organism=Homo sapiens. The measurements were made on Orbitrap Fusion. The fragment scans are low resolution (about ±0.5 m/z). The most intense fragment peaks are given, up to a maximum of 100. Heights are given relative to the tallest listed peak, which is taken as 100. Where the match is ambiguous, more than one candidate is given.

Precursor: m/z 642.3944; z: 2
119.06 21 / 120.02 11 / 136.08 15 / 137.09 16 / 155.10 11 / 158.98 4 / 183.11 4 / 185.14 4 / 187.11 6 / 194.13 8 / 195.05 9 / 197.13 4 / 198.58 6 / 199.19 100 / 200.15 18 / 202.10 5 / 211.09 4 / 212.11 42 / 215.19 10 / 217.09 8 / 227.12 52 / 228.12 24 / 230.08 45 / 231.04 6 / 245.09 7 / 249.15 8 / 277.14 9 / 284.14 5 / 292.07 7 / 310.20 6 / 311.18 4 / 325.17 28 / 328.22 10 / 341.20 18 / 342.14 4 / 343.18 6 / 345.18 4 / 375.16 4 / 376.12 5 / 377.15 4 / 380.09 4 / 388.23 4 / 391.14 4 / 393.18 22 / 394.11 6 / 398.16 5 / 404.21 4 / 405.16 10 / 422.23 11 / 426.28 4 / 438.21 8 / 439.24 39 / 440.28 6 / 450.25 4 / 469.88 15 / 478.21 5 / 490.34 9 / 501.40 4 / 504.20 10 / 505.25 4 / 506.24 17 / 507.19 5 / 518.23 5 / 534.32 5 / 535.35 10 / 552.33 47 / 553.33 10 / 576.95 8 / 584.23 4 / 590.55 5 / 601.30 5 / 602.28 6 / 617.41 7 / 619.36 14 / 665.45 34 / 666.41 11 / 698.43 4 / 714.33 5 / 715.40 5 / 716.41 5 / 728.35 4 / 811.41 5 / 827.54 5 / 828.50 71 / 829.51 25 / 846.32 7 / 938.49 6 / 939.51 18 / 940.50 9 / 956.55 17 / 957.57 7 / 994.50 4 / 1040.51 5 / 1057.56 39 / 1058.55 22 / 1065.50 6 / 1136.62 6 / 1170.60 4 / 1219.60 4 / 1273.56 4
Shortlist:
  LLTQYILNLGK[Label:13C(6)15N(2)] (0.99)
Theoretical neutral mass: 1282.7740 Da
Explained intensity: 62%
Bond coverage: 10 of 10
Taxon: Homo sapiens
Measured neutral mass: 1282.774 Da
Residues whose order the peaks leave open: none
Assigned peaks: 136.08: imm Y, 137.09: y1-18, 155.10: y1, 194.13: y2-18, 195.05: y2-17, 199.19: a2, 212.11: y2, 227.12: b2, 277.14: y5^2+, 310.20: b3-18, 325.17: y3, 328.22: b3, 422.23: y4-17, 438.21: b4-18, 439.24: y4, 440.28: y4 isotope, 534.32: y5-18, 535.35: y5-17, 552.33: y5, 553.33: y5 isotope, 601.30: b5-18, 602.28: b5-17, 619.36: b5, 665.45: y6, 666.41: y6 isotope, 714.33: b6-18, 715.40: b6-17, 811.41: y7-17, 827.54: b7-18, 828.50: y7, 829.51: y7 isotope, 938.49: y8-18, 939.51: y8-17, 940.50: y8-17 isotope, 956.55: y8, 957.57: y8 isotope, 1040.51: y9-17, 1057.56: y9, 1058.55: y9 isotope, 1170.60: y10